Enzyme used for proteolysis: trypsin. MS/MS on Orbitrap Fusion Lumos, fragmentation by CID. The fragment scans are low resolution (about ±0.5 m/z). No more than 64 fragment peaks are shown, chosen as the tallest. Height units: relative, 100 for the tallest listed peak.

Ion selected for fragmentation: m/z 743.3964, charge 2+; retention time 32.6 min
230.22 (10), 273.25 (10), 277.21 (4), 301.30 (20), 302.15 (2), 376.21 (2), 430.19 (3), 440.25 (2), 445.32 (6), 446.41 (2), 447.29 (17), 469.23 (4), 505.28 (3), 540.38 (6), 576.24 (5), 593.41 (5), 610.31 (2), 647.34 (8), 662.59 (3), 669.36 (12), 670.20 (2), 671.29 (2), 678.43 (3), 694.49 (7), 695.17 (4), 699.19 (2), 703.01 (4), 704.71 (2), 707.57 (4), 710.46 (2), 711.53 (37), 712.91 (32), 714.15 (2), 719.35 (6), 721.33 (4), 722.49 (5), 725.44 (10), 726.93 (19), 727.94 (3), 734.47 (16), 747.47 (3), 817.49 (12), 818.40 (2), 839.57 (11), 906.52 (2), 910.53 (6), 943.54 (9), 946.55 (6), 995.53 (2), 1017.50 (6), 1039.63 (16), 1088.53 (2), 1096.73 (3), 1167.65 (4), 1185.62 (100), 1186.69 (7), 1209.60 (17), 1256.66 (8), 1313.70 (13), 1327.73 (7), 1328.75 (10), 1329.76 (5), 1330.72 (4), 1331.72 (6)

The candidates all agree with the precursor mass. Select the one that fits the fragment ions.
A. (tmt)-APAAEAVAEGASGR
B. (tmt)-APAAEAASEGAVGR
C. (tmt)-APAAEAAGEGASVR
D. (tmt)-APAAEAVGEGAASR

Answer: A
Ion matches (b and y): 18 for A, 10 for B, 10 for C and 12 for D.

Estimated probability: 99%
Peaks accounted for: a1 at 273.25; b1 at 301.30; y5-NH3 at 430.19; y5 at 447.29; b3 at 469.23; b4 at 540.38; y6 at 576.24; y13²⁺ at 593.41; y7 at 647.34; b5 at 669.36; b5 13C at 670.20; b6-H2O at 722.49; precursor-H2O²⁺ at 734.47; y9 at 817.49; y9 13C at 818.40; b7 at 839.57; b8 at 910.53; y10 at 946.55; y11 at 1017.50; b9 at 1039.63; y12 at 1088.53; b10 at 1096.73; y13 at 1185.62; y13 13C at 1186.69